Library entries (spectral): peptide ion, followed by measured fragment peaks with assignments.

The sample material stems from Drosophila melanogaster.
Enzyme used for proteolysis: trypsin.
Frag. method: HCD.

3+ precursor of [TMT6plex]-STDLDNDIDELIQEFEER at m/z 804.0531
(115.022, 37.4) (116.071, 6.9) (120.081, 27.4)[imm F] (136.076, 24.3) (143.016, 6.7)
(147.113, 7.8) (159.092, 6.7) (160.043, 11.9) (175.119, 31.1)[y1+] (183.150, 12.7)
(185.056, 7.6) (201.124, 12.0)[int DL-CO] (211.145, 9.8) (217.082, 8.9)[int TD] (221.096, 22.0)
(227.853, 9.0) (227.861, 9.2) (229.082, 30.1) (229.119, 14.4)[int DL] (230.078, 11.1)[int DN]
(230.171, 26.3)[tag ion] (240.099, 6.5) (245.078, 14.9)[int DE] (300.119, 28.9) (304.162, 17.0)[y2+]
(317.203, 9.0)[b1+] (358.162, 9.2)[int IDE] (372.903, 11.3) (399.189, 9.0) (418.252, 8.1)[b2+]
(418.842, 8.5) (420.840, 54.5) (424.724, 9.2) (460.743, 8.1) (464.218, 6.7)
(495.734, 10.1) (512.820, 15.8) (533.279, 71.5)[b3+] (580.274, 16.7)[y4+] (624.763, 16.1)
(626.762, 79.4) (646.361, 29.7)[b4+] (694.789, 52.0) (709.318, 21.2)[y5+] (718.401, 8.2)
(761.390, 65.9)[b5+] (820.354, 15.6)[y6-NH3+] (837.377, 46.1)[y6+] (849.441, 19.0) (875.434, 11.0)[b6+]
(919.477, 12.2) (920.477, 21.7) (950.460, 29.7)[y7+] (972.448, 8.3)[b7-H2O+] (990.461, 100.0)[b7+]
(1032.561, 10.2) (1033.563, 15.5) (1063.546, 16.1)[y8+] (1103.541, 7.8)[b8+] (1192.586, 16.7)[y9+]
(1218.568, 17.0)[b9+] (1307.621, 24.3)[y10+] (1347.613, 12.8)[b10+] (2239.525, 10.3)
Certainty: 99%

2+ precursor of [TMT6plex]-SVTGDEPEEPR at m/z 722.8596
(102.055, 8.6)[imm E] (106.106, 11.1) (109.214, 4.4) (113.062, 4.5) (115.087, 9.3)
(116.071, 8.4) (120.725, 11.1) (124.839, 4.8) (138.587, 10.6) (140.082, 12.9)
(146.464, 5.6) (158.093, 18.3)[y1-NH3+] (160.692, 4.4) (160.728, 9.3) (175.119, 52.3)[y1+]
(176.160, 5.8) (181.097, 5.5) (187.108, 5.3) (188.160, 9.2) (188.633, 6.7)
(199.108, 13.0)[int EP-CO] (209.092, 9.2)[int EP-H2O] (212.139, 11.6) (227.103, 19.2)[int EP] (230.170, 43.0)[tag ion]
(252.097, 5.5) (255.145, 39.4)[y2-NH3+] (271.632, 5.1) (272.172, 100.0)[y2+] (284.088, 4.4)
(287.193, 4.7) (289.207, 17.5)[a1+] (301.973, 8.9) (317.202, 30.1)[b1+] (320.247, 4.4)
(335.348, 5.2) (338.134, 6.9)[int EPE-H2O] (356.145, 12.0)[int EPE] (366.178, 6.2) (388.276, 7.1)[a2+]
(388.961, 4.5) (392.217, 4.4) (416.271, 13.8)[b2+] (437.463, 6.3) (450.317, 5.6)
(492.050, 4.6) (495.765, 5.1) (499.429, 5.5) (517.319, 6.9)[b3+] (529.574, 4.6)
(529.595, 4.9) (535.714, 4.5) (562.474, 4.9) (616.321, 4.6) (627.311, 24.6)[y5+]
(680.719, 4.5) (689.367, 43.5)[b5+] (737.137, 4.5) (756.352, 5.8)[y6+] (818.411, 12.4)[b6+]
(991.025, 4.8) (1045.631, 4.8) (1281.765, 4.8) (1487.477, 5.1)
Certainty: 99%

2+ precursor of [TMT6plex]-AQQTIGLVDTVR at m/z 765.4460
(101.970, 8.5) (103.496, 8.1) (106.113, 22.1) (107.821, 9.4) (116.071, 16.9)
(117.698, 9.8) (118.467, 9.4) (120.733, 18.2) (138.596, 21.1) (143.307, 8.3)
(152.308, 8.9) (158.093, 11.4)[y1-NH3+] (160.739, 21.0) (160.834, 10.2) (173.129, 15.3)
(175.119, 55.8)[y1+] (176.219, 9.1) (183.445, 8.7) (188.160, 11.3) (188.645, 15.3)
(201.123, 9.8) (202.933, 9.7) (216.347, 8.6) (224.503, 11.8) (230.170, 100.0)[tag ion]
(251.169, 10.5) (252.018, 9.4) (273.212, 22.5)[a1+] (274.188, 10.2)[y2+] (301.207, 26.1)[b1+]
(375.235, 39.3)[y3+] (429.267, 11.2)[b2+] (446.121, 9.9) (504.720, 10.5) (510.114, 11.4)
(557.324, 17.4)[b3+] (658.372, 28.7)[b4+] (725.703, 10.9) (729.560, 11.5) (771.458, 11.2)[b5+]
(828.477, 13.5)[b6+] (829.306, 10.3) (882.617, 11.6) (1262.838, 10.7) (1322.104, 11.4)
(1323.448, 10.5)
Certainty: 99%